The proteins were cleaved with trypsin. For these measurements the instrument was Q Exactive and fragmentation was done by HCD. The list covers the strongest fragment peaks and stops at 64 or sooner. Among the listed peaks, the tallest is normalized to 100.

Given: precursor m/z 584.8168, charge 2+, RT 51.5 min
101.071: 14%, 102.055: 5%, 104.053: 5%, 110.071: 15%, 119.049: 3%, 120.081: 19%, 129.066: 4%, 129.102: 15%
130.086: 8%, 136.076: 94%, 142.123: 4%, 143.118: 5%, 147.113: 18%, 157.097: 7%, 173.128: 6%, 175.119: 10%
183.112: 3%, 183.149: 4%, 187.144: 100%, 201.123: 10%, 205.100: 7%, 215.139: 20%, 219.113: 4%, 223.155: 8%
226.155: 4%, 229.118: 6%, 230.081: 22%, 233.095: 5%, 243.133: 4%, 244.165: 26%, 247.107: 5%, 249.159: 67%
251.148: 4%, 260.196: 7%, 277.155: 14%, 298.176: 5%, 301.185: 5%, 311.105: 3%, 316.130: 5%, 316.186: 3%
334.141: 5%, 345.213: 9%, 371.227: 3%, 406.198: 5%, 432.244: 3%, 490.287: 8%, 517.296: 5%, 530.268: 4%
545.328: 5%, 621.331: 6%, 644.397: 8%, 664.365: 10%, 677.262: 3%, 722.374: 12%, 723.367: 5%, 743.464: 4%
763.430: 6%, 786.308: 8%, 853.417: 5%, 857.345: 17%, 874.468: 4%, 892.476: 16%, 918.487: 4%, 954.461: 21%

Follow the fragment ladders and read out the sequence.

Precursor m/z = 584.8168, charge = 2+, neutral mass = 1167.619 Da.

y series, read from the C-terminus, beginning at water plus a proton (19.018):
y1 147.113: +128.095 = K
y2 244.165: +97.052 = P
y3 345.213: +101.048 = T
y5 517.296: +172.083 = possibly A + T (order not shown)
y6 664.365: +147.069 = F
y7 763.430: +99.065 = V
y8 892.476: +129.046 = E
Remainder from the last y ion to MH+: 276.15 = possibly L/I + Y (order not shown)

We read the b series from the N-terminus, starting from a proton (1.007):
b2 277.155: +276.148 = possibly L/I + Y (order not shown)
b3 406.198: +129.043 = E

So far the sequence reads {276.148}EVF{172.083}TPK, with masses in place of the unread parts.

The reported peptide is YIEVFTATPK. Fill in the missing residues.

276.148 Da is YI, whose residues add up to 276.147.
172.083 Da is TA, whose residues add up to 172.085.
Peptide mass: 1167.618 Da (calculated).

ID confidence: confident, 99%
Peak assignments:
136.076  imm. Y
249.159  a2
244.165  y2
215.139  int. IE-CO
120.081  imm. F
147.113  y1
892.476  y8
129.102  y1-H2O
277.155  b2
201.123  int. EV-CO
664.365  y6
345.213  y3
130.086  y1-NH3
763.430  y7
229.118  int. EV
406.198  b3
102.055  imm. E
517.296  y5
243.133  int. IE
226.155  y2-H2O
874.468  y8-H2O